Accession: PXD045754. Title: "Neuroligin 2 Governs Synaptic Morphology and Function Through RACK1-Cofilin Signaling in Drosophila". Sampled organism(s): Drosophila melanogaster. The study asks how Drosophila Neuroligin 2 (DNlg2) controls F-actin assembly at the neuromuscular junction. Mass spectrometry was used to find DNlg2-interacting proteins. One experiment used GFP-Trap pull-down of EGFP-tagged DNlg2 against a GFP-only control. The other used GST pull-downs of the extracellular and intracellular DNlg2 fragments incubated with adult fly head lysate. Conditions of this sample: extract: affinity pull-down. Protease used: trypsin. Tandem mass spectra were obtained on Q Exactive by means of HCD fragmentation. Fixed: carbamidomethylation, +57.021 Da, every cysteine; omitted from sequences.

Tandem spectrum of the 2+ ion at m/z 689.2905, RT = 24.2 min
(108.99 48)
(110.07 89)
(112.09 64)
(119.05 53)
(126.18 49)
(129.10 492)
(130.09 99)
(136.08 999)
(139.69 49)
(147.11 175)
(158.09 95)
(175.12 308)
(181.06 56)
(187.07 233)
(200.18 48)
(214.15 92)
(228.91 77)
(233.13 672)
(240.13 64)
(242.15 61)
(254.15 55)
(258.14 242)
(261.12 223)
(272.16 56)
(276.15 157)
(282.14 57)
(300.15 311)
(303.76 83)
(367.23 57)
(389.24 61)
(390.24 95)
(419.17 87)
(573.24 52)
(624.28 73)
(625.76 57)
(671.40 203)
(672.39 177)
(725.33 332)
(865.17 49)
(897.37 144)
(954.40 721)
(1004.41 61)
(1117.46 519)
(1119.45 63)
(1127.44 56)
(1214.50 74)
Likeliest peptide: YPYGGDTSTTCR (prob. 99%)
Modifications: only the fixed ones | Molecular formula: C57H84N16O22S | Mass error: -0.2 ppm | Explained intensity: 55% | Cleavages seen: 7 of 11 | Neutral mass: 1376.566 Da | Order taken from the database: G5-D6, S8-C11
Fragment ions: 175.12 y1, 624.28 y5, 725.33 y6, 897.37 y8, 954.40 y9, 1117.46 y10, 1214.50 y11, 261.12 b2, 158.09 y1-NH3, 419.17 y3-NH3, 233.13 a2, 112.09 Imm-R-NH3, 136.08 Imm-Y